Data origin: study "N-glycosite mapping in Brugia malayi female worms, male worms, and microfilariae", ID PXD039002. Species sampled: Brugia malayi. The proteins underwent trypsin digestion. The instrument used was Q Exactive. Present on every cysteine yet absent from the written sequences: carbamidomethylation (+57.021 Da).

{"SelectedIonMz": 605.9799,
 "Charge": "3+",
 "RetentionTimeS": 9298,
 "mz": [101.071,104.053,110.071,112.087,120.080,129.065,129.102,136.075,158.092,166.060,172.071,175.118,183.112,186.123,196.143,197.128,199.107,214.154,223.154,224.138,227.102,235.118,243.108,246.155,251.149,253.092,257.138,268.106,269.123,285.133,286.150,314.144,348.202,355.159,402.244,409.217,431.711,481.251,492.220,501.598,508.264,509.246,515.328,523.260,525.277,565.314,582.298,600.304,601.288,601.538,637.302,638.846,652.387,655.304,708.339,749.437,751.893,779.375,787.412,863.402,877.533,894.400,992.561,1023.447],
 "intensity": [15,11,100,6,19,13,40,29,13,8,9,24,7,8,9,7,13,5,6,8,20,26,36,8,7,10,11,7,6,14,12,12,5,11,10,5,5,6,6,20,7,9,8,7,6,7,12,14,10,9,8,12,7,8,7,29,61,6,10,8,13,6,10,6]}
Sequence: AGNAPEFHDKPHIVQR, confident, 99%
Modified residues: none
Formula: C80H122N26O23
Backbone bonds with an ion: 13 of 15
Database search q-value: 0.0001
Order not fixed by the main ion series: P5-E6, V14-Q15
Ion assignments:
  175.118 y1
  402.244 y3
  515.328 y4
  652.387 y5
  749.437 y6
  877.533 y7
  992.561 y8
  565.314 y9^2
  638.846 y10^2
  751.893 y12^2
  787.412 y13^2
  525.277 y13^3
  582.298 y15^3
  129.065 b2
  243.108 b3
  314.144 b4
  158.092 y1-NH3
  286.150 y2-NH3
  101.071 a2
  600.304 parent-NH3^3
  172.071 internal-GN
  199.107 internal-PE-CO
  223.154 internal-HI-CO
  227.102 internal-PE
  235.118 internal-PH
  251.149 internal-HI
  253.092 internal-HD
  257.138 internal-FH-CO
  285.133 internal-FH
  348.202 internal-PHI
  110.071 immonium H
  112.087 immonium R-NH3
  120.080 immonium F